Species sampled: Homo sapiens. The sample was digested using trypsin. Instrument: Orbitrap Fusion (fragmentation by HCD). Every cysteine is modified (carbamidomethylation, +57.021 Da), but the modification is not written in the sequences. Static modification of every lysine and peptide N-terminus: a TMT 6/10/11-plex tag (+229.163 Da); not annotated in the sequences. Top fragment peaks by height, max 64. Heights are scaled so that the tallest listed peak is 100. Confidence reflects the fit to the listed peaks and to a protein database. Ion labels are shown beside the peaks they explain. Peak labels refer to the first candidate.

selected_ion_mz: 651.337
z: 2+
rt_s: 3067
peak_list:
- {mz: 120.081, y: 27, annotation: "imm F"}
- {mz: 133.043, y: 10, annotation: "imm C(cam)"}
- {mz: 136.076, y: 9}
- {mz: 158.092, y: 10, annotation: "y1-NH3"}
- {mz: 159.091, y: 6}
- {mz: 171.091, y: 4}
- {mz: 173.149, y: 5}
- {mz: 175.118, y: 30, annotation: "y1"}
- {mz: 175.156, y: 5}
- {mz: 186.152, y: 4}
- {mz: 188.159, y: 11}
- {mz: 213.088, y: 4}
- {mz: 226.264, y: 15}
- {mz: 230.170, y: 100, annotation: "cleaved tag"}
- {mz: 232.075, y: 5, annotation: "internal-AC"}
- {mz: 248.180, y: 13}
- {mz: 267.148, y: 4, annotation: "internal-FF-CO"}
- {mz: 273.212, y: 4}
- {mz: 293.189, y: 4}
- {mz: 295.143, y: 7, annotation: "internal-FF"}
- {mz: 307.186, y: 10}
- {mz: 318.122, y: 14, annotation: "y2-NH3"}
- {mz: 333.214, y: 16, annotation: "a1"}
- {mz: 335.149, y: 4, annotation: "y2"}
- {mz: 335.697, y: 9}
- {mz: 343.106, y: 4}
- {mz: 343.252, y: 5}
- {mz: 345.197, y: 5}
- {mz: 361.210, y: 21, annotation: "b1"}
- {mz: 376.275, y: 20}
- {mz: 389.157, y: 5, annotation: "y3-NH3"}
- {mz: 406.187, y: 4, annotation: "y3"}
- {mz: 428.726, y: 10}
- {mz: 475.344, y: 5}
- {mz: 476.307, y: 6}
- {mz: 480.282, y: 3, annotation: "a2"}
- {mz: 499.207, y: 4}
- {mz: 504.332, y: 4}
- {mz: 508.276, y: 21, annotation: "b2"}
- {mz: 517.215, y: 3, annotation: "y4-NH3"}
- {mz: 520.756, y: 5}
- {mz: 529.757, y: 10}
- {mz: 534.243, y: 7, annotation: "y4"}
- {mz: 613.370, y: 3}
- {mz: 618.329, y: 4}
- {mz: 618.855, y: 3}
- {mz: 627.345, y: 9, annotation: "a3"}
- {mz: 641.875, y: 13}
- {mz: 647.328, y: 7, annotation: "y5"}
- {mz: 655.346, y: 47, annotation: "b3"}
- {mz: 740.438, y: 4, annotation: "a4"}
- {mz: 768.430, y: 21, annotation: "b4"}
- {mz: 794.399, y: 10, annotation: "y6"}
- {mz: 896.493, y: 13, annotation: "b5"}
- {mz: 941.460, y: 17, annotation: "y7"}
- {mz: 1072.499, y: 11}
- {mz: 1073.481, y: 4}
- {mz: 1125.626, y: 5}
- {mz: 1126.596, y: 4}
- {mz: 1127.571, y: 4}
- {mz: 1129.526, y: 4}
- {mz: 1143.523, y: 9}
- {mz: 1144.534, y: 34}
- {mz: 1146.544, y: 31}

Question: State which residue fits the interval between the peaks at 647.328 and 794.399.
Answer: Subtraction gives 147.071, which matches the residue mass of phenylalanine (F) (147.068).

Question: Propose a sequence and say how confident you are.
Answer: MFFIQACR (99%)

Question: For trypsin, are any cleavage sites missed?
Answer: No.